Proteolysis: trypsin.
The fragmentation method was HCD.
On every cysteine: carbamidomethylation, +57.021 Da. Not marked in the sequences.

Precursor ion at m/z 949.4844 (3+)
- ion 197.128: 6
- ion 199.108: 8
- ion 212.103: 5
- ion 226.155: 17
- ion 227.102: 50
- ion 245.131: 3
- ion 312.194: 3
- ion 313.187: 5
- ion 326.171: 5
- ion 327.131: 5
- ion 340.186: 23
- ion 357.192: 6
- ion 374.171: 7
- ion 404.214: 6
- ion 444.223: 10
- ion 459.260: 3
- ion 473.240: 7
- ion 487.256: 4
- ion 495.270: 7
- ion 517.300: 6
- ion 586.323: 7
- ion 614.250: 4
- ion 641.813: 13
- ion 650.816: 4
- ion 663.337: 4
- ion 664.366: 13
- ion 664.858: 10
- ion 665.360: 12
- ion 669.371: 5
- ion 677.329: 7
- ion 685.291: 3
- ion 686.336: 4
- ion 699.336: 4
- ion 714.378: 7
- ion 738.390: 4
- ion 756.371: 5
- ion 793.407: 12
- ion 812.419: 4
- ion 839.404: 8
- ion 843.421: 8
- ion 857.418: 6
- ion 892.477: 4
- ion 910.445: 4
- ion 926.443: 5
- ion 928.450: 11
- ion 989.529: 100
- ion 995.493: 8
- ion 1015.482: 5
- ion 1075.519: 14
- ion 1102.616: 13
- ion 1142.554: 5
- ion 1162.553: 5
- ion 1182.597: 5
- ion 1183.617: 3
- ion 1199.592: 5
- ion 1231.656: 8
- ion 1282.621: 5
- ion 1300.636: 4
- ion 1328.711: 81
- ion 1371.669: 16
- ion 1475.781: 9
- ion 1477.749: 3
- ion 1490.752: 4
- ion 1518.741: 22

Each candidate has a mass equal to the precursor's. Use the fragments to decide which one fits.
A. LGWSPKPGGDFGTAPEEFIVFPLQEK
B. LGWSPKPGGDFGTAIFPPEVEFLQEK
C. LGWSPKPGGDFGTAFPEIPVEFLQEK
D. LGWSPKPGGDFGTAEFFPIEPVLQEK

C
Ion types: b and y; matched: 14 for A, 17 for B, 24 for C and 14 for D.

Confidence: high
What each peak is:
y8 989.529
y11 1328.711
internal PE 227.102
internal PEI 340.186
b15 1518.741
internal PK 226.155
b14 1371.669
y9 1102.616
y5 664.366
b13-H2O(2+) 641.813
y11(2+) 13C 665.360
y6 793.407
b4 444.223
y11(2+) 664.858
y12 1475.781
b10 995.493
y10 1231.656
internal PE-CO 199.108
internal FPE 374.171
internal PVEFLQ 714.378
internal PVEF 473.240
internal PVEFL 586.323
b14-H2O(2+) 677.329
y8(2+) 495.270
y4 517.300
y3 404.214
b3 357.192
internal PV 197.128
internal SPK 313.187
internal PVE 326.171
internal PGGD 327.131
b12 1199.592
b13-H2O 1282.621
internal PGG 212.103
b11 1142.554
b6 669.371
b13(2+) 650.816
y7 892.477
b14(2+) 686.336
internal FPEI 487.256
b13 1300.636
y12(2+) 738.390